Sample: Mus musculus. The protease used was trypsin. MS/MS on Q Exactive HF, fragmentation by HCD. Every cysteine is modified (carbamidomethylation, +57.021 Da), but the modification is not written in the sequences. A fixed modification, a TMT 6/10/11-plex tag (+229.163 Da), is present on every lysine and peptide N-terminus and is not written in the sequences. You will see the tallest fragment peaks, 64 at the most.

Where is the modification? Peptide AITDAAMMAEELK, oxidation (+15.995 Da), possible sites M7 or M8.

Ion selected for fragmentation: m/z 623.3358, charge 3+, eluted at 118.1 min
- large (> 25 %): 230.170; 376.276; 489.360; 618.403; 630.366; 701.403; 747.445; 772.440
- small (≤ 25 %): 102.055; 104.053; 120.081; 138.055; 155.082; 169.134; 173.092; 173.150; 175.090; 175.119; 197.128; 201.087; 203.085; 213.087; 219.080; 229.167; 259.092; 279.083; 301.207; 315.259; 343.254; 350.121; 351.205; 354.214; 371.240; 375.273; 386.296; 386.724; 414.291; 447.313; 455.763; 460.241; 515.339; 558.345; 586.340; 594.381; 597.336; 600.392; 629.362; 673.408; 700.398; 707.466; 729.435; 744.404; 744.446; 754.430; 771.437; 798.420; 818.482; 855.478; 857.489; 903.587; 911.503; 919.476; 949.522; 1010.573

Compatible with b7 at 919.476 and y6 at 949.522: M7. Not compatible: M8. Answer: M7 (AITDAAM[Oxidation]MAEELK).

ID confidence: near certain, 99%
Matched peaks: 102.055 Imm-E; 104.053 Imm-M; 173.092 internal-AE-CO; 175.090 internal-MA-CO; 201.087 internal-AE; 203.085 internal-MA; 219.080 internal-AM[Oxidation]; 230.170 cleaved tag; 259.092 internal-EE; 279.083 internal-M[Oxidation]M; 301.207 b1; 350.121 internal-AM[Oxidation]M; 376.276 y1; 386.296 a2; 414.291 b2; 489.360 y2; 515.339 b3; 600.392 y3-H2O; 618.403 y3; 630.366 b4; 673.408 a5; 701.403 b5; 729.435 y4-H2O; 744.446 a6; 747.445 y4; 754.430 b6-H2O; 772.440 b6; 818.482 y5; 855.478 b7-CH4SO; 919.476 b7; 949.522 y6